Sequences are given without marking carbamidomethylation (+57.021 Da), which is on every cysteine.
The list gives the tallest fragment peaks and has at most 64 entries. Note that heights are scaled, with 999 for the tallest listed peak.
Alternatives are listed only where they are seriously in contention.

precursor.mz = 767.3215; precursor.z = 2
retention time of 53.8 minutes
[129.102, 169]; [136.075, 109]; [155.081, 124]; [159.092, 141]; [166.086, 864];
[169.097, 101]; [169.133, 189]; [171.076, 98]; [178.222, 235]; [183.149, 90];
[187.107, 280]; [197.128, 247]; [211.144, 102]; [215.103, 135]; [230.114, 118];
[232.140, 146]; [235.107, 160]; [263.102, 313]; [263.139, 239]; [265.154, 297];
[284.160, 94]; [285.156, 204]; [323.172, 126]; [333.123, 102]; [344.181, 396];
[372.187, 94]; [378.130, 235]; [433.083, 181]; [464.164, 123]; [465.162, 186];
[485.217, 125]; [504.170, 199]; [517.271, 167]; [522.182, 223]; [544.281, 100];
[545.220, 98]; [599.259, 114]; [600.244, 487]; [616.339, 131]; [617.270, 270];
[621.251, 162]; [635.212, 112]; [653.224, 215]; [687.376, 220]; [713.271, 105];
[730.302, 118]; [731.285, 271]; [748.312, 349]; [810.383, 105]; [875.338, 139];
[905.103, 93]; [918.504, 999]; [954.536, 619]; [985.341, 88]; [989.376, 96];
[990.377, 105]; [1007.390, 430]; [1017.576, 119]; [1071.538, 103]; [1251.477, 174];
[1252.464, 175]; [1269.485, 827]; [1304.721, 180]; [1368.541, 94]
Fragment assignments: 166.086 is y1 +F, 265.154 is y2 +V, 285.156 is b3 +VGQ, 372.187 is b4 +S, 617.270 is b6 +MN, 748.312 is b7 +M, 1007.390 is b10 +GSD, 1269.485 is b12 +FD, 485.217 is b5-18, 599.259 is b6-18, 600.244 is b6-17, 730.302 is b7-18, 731.285 is b7-17, 875.338 is b9-17, 989.376 is b10-18, 1251.477 is b12-18, 1252.464 is b12-17, 129.102 is a2, 333.123 is internal-SMN, 378.130 is internal-DFD, 464.164 is internal-SMNM, 465.162 is internal-SDFD, 990.377 is b10-18 iso1
Best match: VGQSMNMGSDFDVF (almost certain, 99%)
Elemental formula: C65H96N16O23S2
Precursor mass error: +0.6 ppm
Cleavages seen: 7 of 13
Measured neutral mass: 1532.628 Da
Specificity: one end was not made by the enzyme

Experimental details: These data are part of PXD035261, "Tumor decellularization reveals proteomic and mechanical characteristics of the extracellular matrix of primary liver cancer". Source species: Homo sapiens. Proteolytic enzyme: trypsin. Spectra were acquired by HCD fragmentation; the instrument was Orbitrap Fusion Lumos.